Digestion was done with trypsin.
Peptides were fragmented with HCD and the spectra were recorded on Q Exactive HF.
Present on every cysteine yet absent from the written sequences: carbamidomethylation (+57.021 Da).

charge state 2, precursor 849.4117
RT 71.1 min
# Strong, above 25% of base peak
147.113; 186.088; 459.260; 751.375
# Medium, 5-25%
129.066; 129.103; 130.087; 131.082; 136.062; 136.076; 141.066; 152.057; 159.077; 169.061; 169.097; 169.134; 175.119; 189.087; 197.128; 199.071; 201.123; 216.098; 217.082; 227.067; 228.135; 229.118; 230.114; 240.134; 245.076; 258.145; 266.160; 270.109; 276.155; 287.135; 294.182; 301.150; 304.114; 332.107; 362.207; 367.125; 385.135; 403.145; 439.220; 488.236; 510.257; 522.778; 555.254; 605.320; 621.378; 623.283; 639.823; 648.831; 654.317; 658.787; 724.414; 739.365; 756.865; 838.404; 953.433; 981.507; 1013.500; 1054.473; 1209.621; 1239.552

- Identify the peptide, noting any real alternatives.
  {"GQTDSPVSSDHKPPVF": "99%"}

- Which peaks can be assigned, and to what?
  {"b2-NH3": 169.06, "b2": 186.09, "b3-NH3": 270.11, "b3": 287.14, "internal PPV": 294.18, "internal TDS": 304.11, "y3": 362.21, "b4-NH3": 385.14, "y4": 459.26, "y11^2": 605.32, "y12-H2O^2": 639.82, "y12^2": 648.83, "y6": 724.41, "y14^2": 756.87, "y9": 1013.50, "y11": 1209.62, "b12": 1239.55}